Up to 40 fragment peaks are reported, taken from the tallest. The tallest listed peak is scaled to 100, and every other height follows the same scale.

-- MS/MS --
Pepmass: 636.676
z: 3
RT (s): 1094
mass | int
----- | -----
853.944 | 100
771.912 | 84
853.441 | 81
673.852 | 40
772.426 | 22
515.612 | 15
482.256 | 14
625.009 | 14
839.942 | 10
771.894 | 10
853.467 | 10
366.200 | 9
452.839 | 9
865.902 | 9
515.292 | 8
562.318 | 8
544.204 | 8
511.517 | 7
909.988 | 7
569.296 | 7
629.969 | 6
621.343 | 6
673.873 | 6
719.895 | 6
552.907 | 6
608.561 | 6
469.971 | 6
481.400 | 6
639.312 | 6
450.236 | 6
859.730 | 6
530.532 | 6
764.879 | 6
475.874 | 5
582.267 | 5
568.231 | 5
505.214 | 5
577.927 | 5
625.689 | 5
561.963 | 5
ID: RKGNYSERVGAGAPVYLA
P(correct): 60%
Peaks accounted for: y3 +YLA at 366.200, y5 +PV at 562.318, b13++ at 673.852, b15++ +PV at 771.912, b16++ +Y at 853.441, b17++ +L at 909.988, b16++ iso1 at 853.944

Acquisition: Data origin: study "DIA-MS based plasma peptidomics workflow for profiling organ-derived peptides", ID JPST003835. The biological source of the sample is Mus musculus. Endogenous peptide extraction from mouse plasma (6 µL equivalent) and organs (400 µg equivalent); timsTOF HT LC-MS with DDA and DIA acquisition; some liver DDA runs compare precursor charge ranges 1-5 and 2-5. Take into account that no protease digestion was applied to these peptides. What were the spectra measured on? timsTOF HT.